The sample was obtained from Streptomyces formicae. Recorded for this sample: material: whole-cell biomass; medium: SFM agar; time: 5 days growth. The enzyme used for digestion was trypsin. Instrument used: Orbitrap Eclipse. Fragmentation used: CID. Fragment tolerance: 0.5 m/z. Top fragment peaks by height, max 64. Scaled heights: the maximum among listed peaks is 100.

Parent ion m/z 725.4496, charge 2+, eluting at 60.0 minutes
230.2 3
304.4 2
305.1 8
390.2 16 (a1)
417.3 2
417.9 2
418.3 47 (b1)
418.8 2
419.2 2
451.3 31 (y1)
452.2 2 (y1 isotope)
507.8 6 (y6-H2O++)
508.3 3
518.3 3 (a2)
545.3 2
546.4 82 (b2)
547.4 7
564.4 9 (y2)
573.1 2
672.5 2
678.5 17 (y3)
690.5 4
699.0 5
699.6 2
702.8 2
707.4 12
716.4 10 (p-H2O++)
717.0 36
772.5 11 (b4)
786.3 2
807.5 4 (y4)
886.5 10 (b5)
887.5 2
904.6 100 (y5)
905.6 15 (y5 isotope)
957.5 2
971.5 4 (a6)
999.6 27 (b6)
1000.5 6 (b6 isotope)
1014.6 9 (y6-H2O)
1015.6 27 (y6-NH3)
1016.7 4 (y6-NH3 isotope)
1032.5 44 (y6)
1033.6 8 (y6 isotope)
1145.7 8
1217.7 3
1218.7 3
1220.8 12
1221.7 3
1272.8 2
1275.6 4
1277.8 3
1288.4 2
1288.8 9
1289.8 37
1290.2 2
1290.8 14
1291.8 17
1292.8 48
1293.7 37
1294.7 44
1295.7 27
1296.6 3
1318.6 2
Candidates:
#1 (+304.21)-IQPENIK(+304.21) (confidence 0.99)
Modified residues: a TMTpro tag on the N-terminus and a TMTpro tag on K7; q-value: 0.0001; From protein: Cytochrome bc1 complex Rieske iron-sulfur subunit (KY5_2134c, A0A291Q6B9); Order not shown by the fragments: none